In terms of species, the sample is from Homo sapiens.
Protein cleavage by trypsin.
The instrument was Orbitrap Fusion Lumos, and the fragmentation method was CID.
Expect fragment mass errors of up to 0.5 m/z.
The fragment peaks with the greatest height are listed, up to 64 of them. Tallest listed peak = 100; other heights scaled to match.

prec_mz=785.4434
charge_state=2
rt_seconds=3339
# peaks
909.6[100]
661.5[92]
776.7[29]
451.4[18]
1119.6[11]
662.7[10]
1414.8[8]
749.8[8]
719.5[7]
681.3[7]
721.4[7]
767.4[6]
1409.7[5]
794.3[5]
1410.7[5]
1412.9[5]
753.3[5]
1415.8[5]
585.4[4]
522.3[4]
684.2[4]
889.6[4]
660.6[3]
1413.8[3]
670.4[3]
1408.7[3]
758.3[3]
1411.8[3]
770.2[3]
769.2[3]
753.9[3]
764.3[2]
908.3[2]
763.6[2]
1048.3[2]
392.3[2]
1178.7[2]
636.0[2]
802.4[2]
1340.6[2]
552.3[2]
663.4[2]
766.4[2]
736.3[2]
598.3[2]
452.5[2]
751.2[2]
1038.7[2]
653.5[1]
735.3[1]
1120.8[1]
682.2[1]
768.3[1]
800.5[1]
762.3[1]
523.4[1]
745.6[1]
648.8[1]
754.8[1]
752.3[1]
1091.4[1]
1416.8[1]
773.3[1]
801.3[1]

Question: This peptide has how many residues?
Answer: It contains 8 residues.

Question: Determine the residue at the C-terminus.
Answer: Residue: lysine (K).

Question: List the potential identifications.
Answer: [TMTpro]-SC[Carbamidomethyl]EIDPIK[TMTpro]
Reliability: 0.99

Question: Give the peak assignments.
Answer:
* 392.3 = b1
* 451.4 = y1
* 452.5 = y1 iso1
* 661.5 = y3
* 681.3 = b3
* 682.2 = b3 iso1
* 794.3 = b4
* 889.6 = y5
* 909.6 = b5
* 1119.6 = b7
* 1120.8 = b7 iso1
* 1178.7 = y7

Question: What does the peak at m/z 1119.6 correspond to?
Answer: That peak, m/z 1119.6, is b7: the first 7 residues (SCEIDPI), charge 1+.

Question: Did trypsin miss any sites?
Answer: No site was missed.

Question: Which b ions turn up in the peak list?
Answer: b1, b3, b4, b5 and b7.

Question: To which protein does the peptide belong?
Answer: Ras GTPase-activating protein 2 (RASA2, Q15283), residues 435 to 442.